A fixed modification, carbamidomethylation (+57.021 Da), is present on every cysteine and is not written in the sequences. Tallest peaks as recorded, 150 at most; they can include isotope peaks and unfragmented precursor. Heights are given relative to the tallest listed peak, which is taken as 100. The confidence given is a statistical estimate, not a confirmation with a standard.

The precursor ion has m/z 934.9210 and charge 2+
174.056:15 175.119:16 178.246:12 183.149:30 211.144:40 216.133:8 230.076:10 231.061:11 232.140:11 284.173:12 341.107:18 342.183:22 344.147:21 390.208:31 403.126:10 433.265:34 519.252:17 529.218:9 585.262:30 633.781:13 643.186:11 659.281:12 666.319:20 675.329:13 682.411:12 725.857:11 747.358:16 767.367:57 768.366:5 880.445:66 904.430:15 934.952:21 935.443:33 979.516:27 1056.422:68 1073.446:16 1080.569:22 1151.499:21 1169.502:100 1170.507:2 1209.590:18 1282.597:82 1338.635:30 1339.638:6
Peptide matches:
1. (ac)-MDNQEETVLTFEGTGR (0.99)
Mods: acetylation on the N-terminus | Bonds covered: 13 of 15 | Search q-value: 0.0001 | Protein: Mitochondrial carrier protein (g.8262, A0A1B6GB83) | Measured neutral mass: 1867.827 Da
Peaks accounted for: b1 (174.056), y1 (175.119), y2 (232.140), y4 (390.208), b3 (403.126), y5 (519.252), y6 (666.319), y7 (767.367), y7 iso1 (768.366), y8 (880.445), y9 (979.516), y10 (1080.569), y11 (1209.590), y12 (1338.635), y12 iso1 (1339.638)

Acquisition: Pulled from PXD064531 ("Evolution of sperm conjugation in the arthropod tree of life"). Recorded for this sample: organism: Cuerna striata; material: spermatostyles (pooled from several males); extract: SDS-PAGE gel slice, in-gel tryptic digest; fraction: gel slice 3. The peptides result from digestion with trypsin. Mass spectrometer: Orbitrap Fusion Lumos.